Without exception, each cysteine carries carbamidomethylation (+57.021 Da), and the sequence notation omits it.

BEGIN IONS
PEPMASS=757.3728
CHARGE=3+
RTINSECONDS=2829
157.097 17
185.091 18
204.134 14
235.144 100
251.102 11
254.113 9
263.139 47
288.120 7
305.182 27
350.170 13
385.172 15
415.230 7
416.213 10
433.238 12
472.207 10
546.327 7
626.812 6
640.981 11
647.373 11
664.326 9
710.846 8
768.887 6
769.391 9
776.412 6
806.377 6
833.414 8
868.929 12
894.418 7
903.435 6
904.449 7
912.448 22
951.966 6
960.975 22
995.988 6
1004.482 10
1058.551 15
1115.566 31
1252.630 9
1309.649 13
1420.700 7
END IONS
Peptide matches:
1. VYSPSAEVQGHGPGQETLQTGK	99%
Chemical formula: C97H152N28O35
Mass error: -0.4 ppm
Bonds covered: 16 of 21
From protein: Gamma-butyrobetaine hydroxylase-like N-terminal domain-containing protein (Rmet_0370, Q1LRH0)
Species: Cupriavidus metallidurans
Stretches of unproven order: V1-Y2, A6-E7, P13-Q15, G21-K22
Assigned peaks: internal SP-CO 157.097, internal SP 185.091, y_2 204.134, a_2 235.144, internal YS 251.102, b_2 263.139, internal SAE 288.120, y_3 305.182, b_3 350.170, internal PSAE 385.172, y_4-H2O 415.230, y_4-NH3 416.213, y_4 433.238, y_5 546.327, y_12^2 626.812, y_19^3 640.981, y_6 647.373, y_14-NH3^2 710.846, y_15^2 768.887, y_15^2 iso1 769.391, y_7 776.412, b_8 833.414, y_17^2 868.929, y_18-H2O^2 903.435, y_18^2 912.448, y_19-H2O^2 951.966, y_19^2 960.975, y_20-NH3^2 995.988, y_20^2 1004.482, y_10 1058.551, y_11 1115.566, y_12 1252.630, y_13 1309.649, y_14-NH3 1420.700

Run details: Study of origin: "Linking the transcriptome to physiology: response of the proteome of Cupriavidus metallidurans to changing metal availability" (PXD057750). Organism of origin: Cupriavidus metallidurans CH34. Sample conditions: medium: Tris-buffered mineral salt medium with sodium gluconate. The protease here was trypsin. The measurements used Orbitrap Exploris 480 as the mass spectrometer and HCD for fragmentation.